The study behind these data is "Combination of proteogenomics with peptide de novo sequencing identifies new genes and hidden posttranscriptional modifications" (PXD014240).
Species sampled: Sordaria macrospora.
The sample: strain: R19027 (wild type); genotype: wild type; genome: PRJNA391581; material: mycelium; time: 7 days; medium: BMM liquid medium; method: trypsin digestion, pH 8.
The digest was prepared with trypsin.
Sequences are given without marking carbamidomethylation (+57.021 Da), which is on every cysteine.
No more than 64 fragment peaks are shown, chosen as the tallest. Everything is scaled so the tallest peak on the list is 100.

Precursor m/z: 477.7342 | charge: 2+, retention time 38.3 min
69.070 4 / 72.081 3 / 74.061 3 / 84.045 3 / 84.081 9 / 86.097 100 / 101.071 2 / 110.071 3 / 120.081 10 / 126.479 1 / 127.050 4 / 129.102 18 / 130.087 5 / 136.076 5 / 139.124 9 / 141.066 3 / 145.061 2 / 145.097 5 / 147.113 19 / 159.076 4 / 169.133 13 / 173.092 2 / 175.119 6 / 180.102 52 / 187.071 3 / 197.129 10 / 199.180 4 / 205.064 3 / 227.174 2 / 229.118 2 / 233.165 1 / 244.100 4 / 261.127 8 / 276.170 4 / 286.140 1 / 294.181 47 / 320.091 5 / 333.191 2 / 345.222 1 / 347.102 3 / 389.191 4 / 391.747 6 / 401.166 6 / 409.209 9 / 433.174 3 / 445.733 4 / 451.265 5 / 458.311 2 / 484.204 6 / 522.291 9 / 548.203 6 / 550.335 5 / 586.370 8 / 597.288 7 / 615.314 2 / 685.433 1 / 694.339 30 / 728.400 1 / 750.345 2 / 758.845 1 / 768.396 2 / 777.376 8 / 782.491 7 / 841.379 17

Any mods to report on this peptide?
Yep: oxidation on M2.

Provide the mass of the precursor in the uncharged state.
With 1.00728 as the proton mass, (m/z − 1.00728) × 2 = 953.454 Da.

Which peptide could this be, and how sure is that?
1) IM(+15.99)GDIDFK [99%]

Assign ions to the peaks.
- imm K-NH3, 84.081
- imm L/I, 86.097
- imm F, 120.081
- y1-H2O, 129.102
- y1-NH3, 130.087
- y1, 147.113
- b2-CH4SO, 197.129
- int. M(+15.99)G, 205.064
- int. DI, 229.118
- b2, 261.127
- y2-H2O, 276.170
- int. GDI, 286.140
- y2, 294.181
- int. M(+15.99)GD, 320.091
- int. GDID, 401.166
- y3, 409.209
- b4, 433.174
- precursor-CH4SO²⁺, 445.733
- y4, 522.291
- b6-CH4SO, 597.288
- y6, 694.339
- y7-CH4SO, 777.376
- y7, 841.379

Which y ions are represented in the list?
y1, y2, y3, y4, y6 and y7.